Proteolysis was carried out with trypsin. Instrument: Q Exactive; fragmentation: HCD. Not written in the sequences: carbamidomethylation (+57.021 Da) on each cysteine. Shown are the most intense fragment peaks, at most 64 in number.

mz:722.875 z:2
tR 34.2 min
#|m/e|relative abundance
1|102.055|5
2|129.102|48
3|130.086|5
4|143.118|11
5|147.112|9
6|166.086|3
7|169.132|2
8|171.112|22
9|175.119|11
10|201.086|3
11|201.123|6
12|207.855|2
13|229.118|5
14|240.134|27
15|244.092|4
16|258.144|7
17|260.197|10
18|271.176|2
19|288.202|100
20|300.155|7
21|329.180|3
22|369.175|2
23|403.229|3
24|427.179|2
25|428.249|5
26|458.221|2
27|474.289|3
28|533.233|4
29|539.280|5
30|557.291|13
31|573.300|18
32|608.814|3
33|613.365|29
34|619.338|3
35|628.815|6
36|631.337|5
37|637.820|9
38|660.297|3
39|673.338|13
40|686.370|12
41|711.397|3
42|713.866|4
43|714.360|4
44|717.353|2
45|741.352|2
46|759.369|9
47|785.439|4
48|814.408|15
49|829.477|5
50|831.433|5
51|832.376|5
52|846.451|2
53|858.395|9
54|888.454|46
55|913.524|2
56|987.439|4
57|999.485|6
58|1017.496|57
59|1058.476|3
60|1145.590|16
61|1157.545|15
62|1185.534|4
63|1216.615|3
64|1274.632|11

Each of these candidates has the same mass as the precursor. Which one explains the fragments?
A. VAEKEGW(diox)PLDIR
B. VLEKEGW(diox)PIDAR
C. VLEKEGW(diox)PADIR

A; VAEKEGW(diox)PLDIR.

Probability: 0.90
Ion assignments: 102.055 = imm(E), 143.118 = a2, 171.112 = b2, 175.119 = y1, 201.086 = internal AE, 201.123 = internal LD-CO, 229.118 = internal LD, 240.134 = internal EK-H2O, 258.144 = internal EK, 271.176 = y2-NH3, 288.202 = y2, 300.155 = b3, 329.180 = internal AEK, 403.229 = y3, 428.249 = b4, 458.221 = internal AEKE, 533.233 = internal KEGW(diox), 539.280 = b5-H2O, 557.291 = b5, 573.300 = y9++, 613.365 = y5, 628.815 = y10-H2O++, 637.820 = y10++, 673.338 = y11++, 713.866 = precursor-H2O++, 714.360 = precursor-NH3++, 814.408 = y6-NH3, 831.433 = y6, 832.376 = b7, 888.454 = y7, 999.485 = y8-H2O, 1017.496 = y8, 1145.590 = y9, 1157.545 = b10, 1274.632 = y10